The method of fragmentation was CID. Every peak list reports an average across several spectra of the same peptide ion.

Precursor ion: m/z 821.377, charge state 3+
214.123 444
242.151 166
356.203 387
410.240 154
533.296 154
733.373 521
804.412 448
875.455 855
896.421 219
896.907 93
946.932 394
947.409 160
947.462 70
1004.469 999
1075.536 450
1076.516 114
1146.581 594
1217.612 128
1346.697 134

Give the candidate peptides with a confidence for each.
AAVNVDTGDSADEAAAEAAAEEKEK, 99%

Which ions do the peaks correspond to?
int. VN at 214.123, b3 at 242.151, b4 at 356.203, y4 at 533.296, y6 at 733.373, y7 at 804.412, y8 at 875.455, y18^2 at 896.421, y19^2 at 946.932, y9 at 1004.469, y10 at 1075.536, y11 at 1146.581, y12 at 1217.612, y13 at 1346.697

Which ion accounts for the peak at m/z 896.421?
m/z 896.421 = y18^2; the last 18 residues (GDSADEAAAEAAAEEKEK), charge 2+.

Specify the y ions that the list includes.
y4, y6, y7, y8, y9, y10, y11, y12, y13, y18 and y19.